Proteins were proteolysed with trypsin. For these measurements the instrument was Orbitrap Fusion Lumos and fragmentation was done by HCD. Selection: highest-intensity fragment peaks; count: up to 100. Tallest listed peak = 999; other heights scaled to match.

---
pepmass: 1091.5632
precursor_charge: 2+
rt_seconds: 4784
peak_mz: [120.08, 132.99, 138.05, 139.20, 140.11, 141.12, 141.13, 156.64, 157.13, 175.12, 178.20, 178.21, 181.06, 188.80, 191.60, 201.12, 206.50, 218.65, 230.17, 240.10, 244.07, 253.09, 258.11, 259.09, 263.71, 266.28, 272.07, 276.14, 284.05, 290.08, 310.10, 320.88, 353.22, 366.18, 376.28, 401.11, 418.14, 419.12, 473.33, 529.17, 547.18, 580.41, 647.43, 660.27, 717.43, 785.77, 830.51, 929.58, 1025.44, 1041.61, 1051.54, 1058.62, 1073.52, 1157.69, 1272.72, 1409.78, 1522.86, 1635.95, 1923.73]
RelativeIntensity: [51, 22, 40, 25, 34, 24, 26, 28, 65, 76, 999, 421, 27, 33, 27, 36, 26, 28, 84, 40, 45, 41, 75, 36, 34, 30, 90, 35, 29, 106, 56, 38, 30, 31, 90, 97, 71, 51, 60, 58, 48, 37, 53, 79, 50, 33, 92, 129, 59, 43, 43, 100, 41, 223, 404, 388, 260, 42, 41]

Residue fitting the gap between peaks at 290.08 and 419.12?
The step is 129.04; glutamate (E) has residue mass 129.04 and matches it.

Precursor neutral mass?
2181.112 Da, where the mass equals 2 times (m/z − 1.00728).

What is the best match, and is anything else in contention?
#1 EC[Carbamidomethyl]EQILHDVEVLSSLALAR (99%)

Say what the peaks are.
* 175.12 = y1
* 717.43 = y7
* 830.51 = y8
* 929.58 = y9
* 1058.62 = y10
* 1157.69 = y11
* 1272.72 = y12
* 1409.78 = y13
* 1522.86 = y14
* 1635.95 = y15
* 290.08 = b2
* 419.12 = b3
* 547.18 = b4
* 660.27 = b5
* 1025.44 = b8
* 272.07 = b2-H2O
* 401.11 = b3-H2O
* 529.17 = b4-H2O
* 201.12 = internal LS
* 240.10 = internal EQ-H2O
* 253.09 = internal HD
* 258.11 = internal EQ
* 366.18 = internal LHD
* 418.14 = internal C[Carbamidomethyl]EQ

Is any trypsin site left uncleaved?
Missed cleavages: none.

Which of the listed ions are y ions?
y1, y7, y8, y9, y10, y11, y12, y13, y14 and y15.